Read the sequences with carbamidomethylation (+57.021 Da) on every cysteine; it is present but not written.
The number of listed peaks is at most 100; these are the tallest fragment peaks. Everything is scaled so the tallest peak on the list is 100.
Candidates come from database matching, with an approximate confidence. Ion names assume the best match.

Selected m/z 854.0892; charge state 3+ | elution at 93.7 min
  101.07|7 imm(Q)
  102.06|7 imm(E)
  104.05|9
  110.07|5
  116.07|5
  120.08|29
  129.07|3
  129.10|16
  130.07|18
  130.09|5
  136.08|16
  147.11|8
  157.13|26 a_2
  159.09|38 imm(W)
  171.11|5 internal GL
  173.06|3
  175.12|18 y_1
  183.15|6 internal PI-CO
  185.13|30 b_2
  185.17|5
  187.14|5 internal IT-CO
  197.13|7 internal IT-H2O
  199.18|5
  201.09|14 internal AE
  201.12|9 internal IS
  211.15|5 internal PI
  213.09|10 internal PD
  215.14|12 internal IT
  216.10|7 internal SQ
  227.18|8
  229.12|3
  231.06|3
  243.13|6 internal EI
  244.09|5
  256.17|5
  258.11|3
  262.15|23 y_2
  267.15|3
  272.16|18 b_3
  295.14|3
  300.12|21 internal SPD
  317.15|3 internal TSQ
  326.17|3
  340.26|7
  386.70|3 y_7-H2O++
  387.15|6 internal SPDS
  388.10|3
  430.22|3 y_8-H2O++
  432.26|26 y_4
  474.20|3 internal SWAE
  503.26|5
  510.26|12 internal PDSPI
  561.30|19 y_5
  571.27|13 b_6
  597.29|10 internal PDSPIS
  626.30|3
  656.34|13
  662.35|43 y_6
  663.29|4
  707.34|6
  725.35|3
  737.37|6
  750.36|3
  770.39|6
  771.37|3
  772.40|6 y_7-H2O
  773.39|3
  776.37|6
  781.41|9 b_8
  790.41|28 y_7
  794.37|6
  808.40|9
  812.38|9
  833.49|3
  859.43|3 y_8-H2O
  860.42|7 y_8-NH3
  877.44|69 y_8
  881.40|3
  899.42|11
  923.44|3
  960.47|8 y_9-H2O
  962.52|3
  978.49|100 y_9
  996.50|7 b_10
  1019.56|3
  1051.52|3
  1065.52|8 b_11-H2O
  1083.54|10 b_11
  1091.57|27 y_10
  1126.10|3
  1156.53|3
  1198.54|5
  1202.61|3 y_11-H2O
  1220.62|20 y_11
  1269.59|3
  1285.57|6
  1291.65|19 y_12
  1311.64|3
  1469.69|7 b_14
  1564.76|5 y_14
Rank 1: AISPDSPISQSWAEITSQTEGLSR (prob. 0.99)
Formula: C109H174N30O41
Calculated monoisotopic mass: 2559.2453 Da
Share of listed intensity explained: 71%
Cleavages seen: 17 of 23
Source protein: Tyrosine-protein kinase Fes/Fps (FES, P07332)
Position in protein: 62-85
Species: Homo sapiens
Precursor neutral mass: 2559.246 Da

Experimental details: The sample was obtained from Homo sapiens. Protein cleavage by trypsin. Fragmentation: HCD.